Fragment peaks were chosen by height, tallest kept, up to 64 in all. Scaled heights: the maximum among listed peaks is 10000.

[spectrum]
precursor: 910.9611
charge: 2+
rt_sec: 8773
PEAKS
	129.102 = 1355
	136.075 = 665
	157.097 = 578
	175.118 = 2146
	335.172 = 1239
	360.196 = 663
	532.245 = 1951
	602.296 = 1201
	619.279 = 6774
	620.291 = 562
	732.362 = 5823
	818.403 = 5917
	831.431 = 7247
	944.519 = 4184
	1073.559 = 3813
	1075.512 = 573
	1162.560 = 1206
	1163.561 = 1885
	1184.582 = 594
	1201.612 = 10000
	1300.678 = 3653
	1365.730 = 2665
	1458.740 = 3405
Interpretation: AAGYGTVQEIVISGDNAR (prob. 99%)
Calculated mass: 1819.9064 Da | Explained intensity: 77% | Cleavages seen: 11 of 17 | From protein: Putative glutamine transport system permease protein GlnP (PP_5023, Q88D06) | Residues: 56-73 | Species: Pseudomonas putida | Stretches of unproven order: A1-Y4, G5-T6, G14-D15, N16-A17
Ion assignments:
- y1 +R, 175.118
- y3 +NA, 360.196
- y5 +GD, 532.245
- y6 +S, 619.279
- y7 +I, 732.362
- y8 +V, 831.431
- y9 +I, 944.519
- y10 +E, 1073.559
- y11 +Q, 1201.612
- y12 +V, 1300.678
- y14 +GT, 1458.740
- y11-NH3, 1184.582
- b7-H2O, 602.296
- imm(Y), 136.075

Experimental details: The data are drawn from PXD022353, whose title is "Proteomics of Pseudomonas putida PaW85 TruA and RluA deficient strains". In terms of species, the sample is from Pseudomonas putida KT2440. Conditions of this sample: strain: PaW85 (KT2440 isogenic); material: whole cells; genotype: wild type; medium: M9 glucose + casamino acids; time: mid-log phase. Enzyme: trypsin. The data come from LTQ Orbitrap XL.